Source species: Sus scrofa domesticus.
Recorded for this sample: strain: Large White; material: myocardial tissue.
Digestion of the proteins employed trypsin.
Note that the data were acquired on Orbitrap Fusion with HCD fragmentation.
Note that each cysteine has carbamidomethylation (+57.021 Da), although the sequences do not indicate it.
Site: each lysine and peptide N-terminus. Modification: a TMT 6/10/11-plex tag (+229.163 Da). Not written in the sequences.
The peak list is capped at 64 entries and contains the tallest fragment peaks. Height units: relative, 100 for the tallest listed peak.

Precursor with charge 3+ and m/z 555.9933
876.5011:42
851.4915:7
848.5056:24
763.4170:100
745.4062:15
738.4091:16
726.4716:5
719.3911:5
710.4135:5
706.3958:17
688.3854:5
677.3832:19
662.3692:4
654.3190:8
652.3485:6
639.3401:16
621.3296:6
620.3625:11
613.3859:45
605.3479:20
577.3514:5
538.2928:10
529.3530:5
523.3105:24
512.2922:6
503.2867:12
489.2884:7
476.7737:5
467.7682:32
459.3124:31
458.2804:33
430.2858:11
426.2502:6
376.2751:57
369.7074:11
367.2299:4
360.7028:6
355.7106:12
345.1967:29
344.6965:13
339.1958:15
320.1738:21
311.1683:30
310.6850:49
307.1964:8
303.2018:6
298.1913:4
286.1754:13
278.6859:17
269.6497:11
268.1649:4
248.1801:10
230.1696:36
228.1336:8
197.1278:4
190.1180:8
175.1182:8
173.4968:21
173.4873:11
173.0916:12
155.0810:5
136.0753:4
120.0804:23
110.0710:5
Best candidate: DIFTGLIGPM(ox)K (confidence 0.99)
Error: +0.2 ppm
Intensity explained: 63%
Cleavages seen: 10 of 10
Observed mass: 1664.958 Da
Explained peaks: imm F (120.08); int. GP (155.08); cleaved tag (230.17); int. IGP (268.16); y3-CH4SO++ (278.69); y4-CH4SO++ (307.20); y3++ (310.69); y4++ (339.20); b1+ (345.20); y1+ (376.28); a2+ (430.29); b2+ (458.28); y2-CH4SO+ (459.31); y2+ (523.31); a3+ (577.35); b3+ (605.35); y4-CH4SO+ (613.39); y3+ (620.36); y4+ (677.38); b4-H2O+ (688.39); b4+ (706.40); y5-CH4SO+ (726.47); b5-H2O+ (745.41); b5+ (763.42); a6+ (848.51); b6+ (876.50)